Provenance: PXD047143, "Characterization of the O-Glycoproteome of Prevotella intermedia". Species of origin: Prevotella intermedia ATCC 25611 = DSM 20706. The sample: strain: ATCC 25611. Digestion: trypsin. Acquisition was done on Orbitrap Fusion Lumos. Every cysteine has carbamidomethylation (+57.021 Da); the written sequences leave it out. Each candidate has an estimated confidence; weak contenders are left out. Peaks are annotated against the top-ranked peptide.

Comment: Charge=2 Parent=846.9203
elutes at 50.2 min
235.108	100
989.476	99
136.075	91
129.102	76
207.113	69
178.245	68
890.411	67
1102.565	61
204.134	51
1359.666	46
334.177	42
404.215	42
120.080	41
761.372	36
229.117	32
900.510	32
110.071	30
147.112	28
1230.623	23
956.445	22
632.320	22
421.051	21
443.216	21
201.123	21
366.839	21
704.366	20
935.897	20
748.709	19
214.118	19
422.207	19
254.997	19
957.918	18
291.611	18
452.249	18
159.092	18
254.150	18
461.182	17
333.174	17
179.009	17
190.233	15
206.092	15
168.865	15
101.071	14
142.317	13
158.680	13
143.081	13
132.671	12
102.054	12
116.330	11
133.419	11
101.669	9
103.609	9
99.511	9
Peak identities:
- y1, 147.112
- y2, 204.134
- y3, 333.174
- y4, 404.215
- y6, 632.320
- y7, 761.372
- y8, 890.411
- y9, 989.476
- y10, 1102.565
- y11, 1230.623
- y12, 1359.666
- b2, 235.108
- b3, 334.177
- b6, 704.366
- y1-H2O, 129.102
- a2, 207.113
- int(VE-CO), 201.123
- int(VE), 229.117
- imm(Q), 101.071
- imm(E), 102.054
- imm(F), 120.080
First choice: SFVEQLVEEDIAEGK 0.99
Modifications: none | Formula: C74H117N17O28 | Monoisotopic mass: 1691.8254 Da | Error: +0.4 ppm | Intensity explained: 58% | Bond coverage: 12 of 14 | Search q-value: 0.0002 | Observed mass: 1691.826 Da | Peptide ends: one end was not made by the enzyme